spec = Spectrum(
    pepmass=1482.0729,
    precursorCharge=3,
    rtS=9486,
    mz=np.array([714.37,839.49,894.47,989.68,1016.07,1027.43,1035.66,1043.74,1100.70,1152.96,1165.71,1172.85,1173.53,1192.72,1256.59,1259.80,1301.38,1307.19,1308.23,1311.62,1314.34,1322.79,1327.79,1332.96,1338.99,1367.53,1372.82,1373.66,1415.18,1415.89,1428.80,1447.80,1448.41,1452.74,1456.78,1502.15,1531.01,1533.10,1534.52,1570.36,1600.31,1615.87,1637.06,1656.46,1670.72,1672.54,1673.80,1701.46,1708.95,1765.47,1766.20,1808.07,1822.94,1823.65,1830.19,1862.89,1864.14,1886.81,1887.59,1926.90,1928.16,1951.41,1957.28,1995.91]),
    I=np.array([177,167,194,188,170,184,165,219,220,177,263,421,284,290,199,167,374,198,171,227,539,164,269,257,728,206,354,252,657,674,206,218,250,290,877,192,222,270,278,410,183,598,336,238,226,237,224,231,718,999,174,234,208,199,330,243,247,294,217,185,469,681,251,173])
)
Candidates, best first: {"HSYSGWIVIEAEQDPDVAN(deam)PLEYALIARNYIDQQLLDLA": "moderate, 80%"}
Neutral mass: 4443.197 Da
Fragment annotation:
1765.47	b31++
1456.78	b26++
1338.99	b35+++
1708.95	b30++
1951.41	b34++
1415.18	b37+++ or y25++
1615.87	b14
1172.85	b10
1570.36	b28++
1301.38	b34+++
1372.82	b12
1637.06	y29++
1830.19	y16
1452.74	b38+++
1533.10	y13
1373.66	b12 isotope
1957.28	y34++
1701.46	y30++
1043.74	b9
1447.80	b26-H2O++
1822.94	b32++
1926.90	b17
1259.80	y22++

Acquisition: Species: Bacillus subtilis subsp. subtilis str. 168. Sample conditions: strain: 168 trp+; material: cells; extract: Lys-C digest; method: LTQ Orbitrap Elite, CID. The experiment used CID for fragmentation. Low-resolution MS/MS; allow 0.5 m/z on fragment masses.